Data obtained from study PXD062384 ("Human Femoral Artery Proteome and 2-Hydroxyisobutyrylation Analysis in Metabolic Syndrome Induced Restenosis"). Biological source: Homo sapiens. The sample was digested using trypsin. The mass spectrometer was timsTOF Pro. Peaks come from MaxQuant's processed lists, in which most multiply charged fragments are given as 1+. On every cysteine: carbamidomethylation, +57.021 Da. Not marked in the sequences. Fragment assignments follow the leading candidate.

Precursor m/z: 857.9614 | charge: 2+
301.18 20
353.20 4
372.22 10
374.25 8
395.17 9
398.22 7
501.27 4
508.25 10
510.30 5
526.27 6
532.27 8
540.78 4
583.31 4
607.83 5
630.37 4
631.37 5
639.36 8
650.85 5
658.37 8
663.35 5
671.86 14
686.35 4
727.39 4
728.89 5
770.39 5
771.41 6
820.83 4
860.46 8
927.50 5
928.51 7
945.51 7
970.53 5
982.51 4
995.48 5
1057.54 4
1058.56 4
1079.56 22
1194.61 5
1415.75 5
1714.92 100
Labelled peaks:
301.18: y3
372.22: y4
374.25: b3
398.22: IFH internal
501.27: y5
607.83: b11²⁺
630.37: a5
658.37: b5
663.35: b12-H2O²⁺
727.39: b6-H2O
927.50: b8-H2O
945.51: b8
970.53: y10
1057.54: y11
1194.61: y12
1714.92: p
Call: LFIFHSSLPTAEAPGK
Confidence in the match: 0.99
Mods: none
Formula: C81H123N19O22
Theoretical neutral mass: 1713.9090 Da
Intensity explained: 55%
Cleavages seen: 8 of 15
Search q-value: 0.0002
Protein match: Protein transport protein Sec24D (SEC24D, O94855)
Taxon: Homo sapiens
Residues the ladder does not order: L1-I3, S7-L8, P9-A11, P14-K16